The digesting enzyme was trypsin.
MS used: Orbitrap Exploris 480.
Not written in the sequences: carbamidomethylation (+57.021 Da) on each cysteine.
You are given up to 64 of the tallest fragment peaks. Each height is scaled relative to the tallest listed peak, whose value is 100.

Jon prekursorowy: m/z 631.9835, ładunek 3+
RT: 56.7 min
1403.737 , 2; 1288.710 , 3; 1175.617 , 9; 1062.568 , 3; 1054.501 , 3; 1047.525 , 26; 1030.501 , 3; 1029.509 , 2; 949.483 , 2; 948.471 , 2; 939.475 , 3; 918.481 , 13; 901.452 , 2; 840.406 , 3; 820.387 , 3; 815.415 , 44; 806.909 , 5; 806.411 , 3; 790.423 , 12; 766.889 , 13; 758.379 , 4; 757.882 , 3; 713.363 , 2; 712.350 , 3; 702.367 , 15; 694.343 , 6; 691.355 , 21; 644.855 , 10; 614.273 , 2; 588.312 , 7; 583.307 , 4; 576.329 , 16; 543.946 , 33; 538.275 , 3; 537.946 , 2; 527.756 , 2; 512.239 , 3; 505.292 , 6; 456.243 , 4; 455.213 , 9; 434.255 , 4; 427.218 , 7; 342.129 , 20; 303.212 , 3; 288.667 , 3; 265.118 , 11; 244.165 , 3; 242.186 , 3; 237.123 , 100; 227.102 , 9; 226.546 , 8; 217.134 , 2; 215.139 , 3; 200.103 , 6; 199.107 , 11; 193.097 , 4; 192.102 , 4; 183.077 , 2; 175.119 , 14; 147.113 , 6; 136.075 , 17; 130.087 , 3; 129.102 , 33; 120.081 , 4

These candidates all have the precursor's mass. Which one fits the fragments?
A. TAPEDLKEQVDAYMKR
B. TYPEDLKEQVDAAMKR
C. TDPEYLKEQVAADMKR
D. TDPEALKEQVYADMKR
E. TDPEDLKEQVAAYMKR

Candidate B: TYPEDLKEQVDAAMKR.

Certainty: firm, 99%
Fragment matches:
- 237.123: a2
- 815.415: y14(2+)
- 543.946: y14(3+)
- 1047.525: y9
- 691.355: y6
- 342.129: internal PED
- 136.075: imm Y
- 576.329: y5
- 702.367: y12(2+)
- 175.119: y1
- 766.889: y13(2+)
- 918.481: y8
- 790.423: y7
- 199.107: internal PE-28
- 265.118: b2
- 644.855: y11(2+)
- 227.102: internal PE
- 455.213: internal PEDL
- 1175.617: y10
- 588.312: y10(2+)
- 505.292: y4
- 806.909: y14-17(2+)
- 758.379: y13-17(2+)
- 583.307: internal PEDLK
- 434.255: y3
- 757.882: y13-18(2+)
- 712.350: internal PEDLKE
- 242.186: internal LK
- 1288.710: y11
- 806.411: y14-18(2+)
- 1030.501: y9-17
- 303.212: y2
- 288.667: y5(2+)
- 1029.509: y9-18
- 901.452: y8-17
- 1403.737: y12